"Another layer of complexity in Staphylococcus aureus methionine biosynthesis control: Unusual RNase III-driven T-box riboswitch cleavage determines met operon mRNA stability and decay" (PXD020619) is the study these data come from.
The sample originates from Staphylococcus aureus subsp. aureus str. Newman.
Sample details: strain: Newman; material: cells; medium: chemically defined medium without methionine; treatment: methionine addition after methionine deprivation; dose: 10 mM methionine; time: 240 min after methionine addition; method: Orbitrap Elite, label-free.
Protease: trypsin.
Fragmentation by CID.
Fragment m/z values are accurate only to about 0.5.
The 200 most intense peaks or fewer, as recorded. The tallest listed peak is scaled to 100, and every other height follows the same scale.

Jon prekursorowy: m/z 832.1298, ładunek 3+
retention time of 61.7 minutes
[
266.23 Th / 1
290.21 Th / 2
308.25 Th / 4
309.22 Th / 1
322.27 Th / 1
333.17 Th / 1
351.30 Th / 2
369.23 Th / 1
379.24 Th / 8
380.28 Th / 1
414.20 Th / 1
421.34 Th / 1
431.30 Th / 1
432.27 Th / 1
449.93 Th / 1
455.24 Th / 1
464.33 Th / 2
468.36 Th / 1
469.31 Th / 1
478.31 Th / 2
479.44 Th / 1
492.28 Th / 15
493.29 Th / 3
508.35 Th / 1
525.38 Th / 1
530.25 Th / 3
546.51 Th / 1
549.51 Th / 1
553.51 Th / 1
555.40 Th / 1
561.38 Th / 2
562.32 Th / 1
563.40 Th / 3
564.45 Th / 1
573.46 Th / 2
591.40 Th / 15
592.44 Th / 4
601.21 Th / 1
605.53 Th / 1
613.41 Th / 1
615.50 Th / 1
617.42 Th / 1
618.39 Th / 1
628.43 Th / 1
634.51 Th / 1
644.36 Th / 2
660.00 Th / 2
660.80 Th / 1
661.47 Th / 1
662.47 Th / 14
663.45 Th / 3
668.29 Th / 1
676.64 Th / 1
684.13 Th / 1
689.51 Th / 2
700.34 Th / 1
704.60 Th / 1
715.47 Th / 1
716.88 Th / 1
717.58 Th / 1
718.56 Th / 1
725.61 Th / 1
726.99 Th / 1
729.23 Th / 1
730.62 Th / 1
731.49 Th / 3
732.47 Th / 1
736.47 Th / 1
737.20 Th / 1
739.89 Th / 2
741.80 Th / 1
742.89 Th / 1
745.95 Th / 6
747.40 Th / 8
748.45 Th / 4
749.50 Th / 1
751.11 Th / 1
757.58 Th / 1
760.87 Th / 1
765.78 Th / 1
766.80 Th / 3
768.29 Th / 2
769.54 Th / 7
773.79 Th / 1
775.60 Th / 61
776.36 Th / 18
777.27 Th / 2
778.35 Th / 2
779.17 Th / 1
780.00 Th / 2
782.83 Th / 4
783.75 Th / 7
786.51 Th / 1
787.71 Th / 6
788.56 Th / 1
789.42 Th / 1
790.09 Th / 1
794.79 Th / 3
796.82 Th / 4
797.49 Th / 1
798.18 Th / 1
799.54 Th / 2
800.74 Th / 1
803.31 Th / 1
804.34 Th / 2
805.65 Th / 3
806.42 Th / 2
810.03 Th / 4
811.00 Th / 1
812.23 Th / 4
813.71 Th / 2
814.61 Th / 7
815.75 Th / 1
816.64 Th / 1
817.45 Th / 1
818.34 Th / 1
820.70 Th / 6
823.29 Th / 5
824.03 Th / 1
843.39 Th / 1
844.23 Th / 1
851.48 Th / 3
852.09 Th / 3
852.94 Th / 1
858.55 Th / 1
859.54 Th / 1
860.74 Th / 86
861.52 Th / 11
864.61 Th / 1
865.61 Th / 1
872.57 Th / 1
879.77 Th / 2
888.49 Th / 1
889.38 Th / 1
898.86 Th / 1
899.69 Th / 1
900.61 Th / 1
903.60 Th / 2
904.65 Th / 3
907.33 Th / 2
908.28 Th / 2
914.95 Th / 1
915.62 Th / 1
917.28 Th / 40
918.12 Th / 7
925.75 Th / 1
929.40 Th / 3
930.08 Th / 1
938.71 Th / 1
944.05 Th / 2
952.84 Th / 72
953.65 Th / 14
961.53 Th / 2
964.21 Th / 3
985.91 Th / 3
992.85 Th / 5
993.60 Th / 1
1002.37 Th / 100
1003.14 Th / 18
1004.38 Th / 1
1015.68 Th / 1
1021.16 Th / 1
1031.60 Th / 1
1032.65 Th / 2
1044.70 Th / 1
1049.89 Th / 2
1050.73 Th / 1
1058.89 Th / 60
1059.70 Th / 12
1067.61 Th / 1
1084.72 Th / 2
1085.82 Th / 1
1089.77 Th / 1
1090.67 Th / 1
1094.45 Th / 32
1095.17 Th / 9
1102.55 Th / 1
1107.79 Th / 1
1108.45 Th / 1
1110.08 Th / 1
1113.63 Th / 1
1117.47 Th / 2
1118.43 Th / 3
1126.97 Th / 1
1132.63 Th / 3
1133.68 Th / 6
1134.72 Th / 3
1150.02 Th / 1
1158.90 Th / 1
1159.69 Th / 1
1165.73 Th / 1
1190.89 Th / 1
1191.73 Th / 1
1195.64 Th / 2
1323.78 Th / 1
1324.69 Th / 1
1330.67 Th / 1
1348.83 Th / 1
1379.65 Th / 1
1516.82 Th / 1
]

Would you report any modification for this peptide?
Yep: carbamidomethylation on C12.

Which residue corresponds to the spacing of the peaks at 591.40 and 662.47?
Observed 71.07, residue mass 71.04, matched to alanine (A).

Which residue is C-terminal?
Lysine (K).

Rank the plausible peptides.
  LGHAIVALPGGC[+57.0215]AIGSRPIEQHIK: near certain

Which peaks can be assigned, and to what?
308.25 b3, 492.28 b5, 493.29 b5 M+1, 563.40 a6, 573.46 b6-H2O, 591.40 b6, 592.44 b6 M+1, 662.47 b7, 663.45 b7 M+1, 775.60 b8 or y22+++, 851.48 y16-H2O++, 860.74 y16++, 917.28 y17++, 952.84 y18++, 1002.37 y19++, 1058.89 y20++, 1094.45 y21++

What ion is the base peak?
That's y19++ at m/z 1002.37, in other words the last 19 residues (VALPGGCAIGSRPIEQHIK), charge 2+.

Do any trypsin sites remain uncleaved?
Zero.